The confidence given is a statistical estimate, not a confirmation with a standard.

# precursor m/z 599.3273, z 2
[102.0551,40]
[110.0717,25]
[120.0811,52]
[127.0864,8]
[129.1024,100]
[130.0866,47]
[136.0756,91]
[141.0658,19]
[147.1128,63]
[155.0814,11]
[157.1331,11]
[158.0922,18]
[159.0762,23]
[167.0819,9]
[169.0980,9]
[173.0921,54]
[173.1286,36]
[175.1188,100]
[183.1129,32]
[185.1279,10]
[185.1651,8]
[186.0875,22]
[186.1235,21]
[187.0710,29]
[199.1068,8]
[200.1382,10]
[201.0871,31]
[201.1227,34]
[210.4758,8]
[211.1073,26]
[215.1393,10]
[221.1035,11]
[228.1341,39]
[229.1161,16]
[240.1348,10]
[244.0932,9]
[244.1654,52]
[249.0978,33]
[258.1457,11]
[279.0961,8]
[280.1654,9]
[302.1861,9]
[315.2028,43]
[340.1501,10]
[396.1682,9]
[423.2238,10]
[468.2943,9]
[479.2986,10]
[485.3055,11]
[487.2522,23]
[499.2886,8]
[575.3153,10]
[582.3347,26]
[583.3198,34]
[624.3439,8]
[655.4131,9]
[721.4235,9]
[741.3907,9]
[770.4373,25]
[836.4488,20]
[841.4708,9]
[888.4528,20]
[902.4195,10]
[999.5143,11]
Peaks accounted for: 129.1024 (y1-H2O+), 147.1128 (y1+), 244.1654 (y2+), 130.0866 (y1-NH3+), 315.2028 (y3+), 102.0551 (E immonium), 228.1341 (b2+), 211.1073 (b2-NH3+), 770.4373 (y8+), 485.3055 (y5+), 340.1501 (b3-NH3+), 200.1382 (a2+), 244.0932 (int(ADG)), 655.4131 (y7+), 841.4708 (y9+)
Top hit: LNEADGLGIAPK
Est. probability: 99%
Theoretical neutral mass: 1196.6401 Da
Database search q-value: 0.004
Source protein: Aconitate hydratase B (PHATRDRAFT_26290, B7FUR4)
Residues: 114-125
Precursor neutral mass: 1196.640 Da

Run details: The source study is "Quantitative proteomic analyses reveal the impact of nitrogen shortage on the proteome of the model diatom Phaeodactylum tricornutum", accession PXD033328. Organism of origin: Phaeodactylum tricornutum. Experimental condition: strain: Pt1 CCMP2561; material: cells; time: 7 days. For digestion, trypsin was used. Instrument: Q Exactive HF; fragmentation: HCD.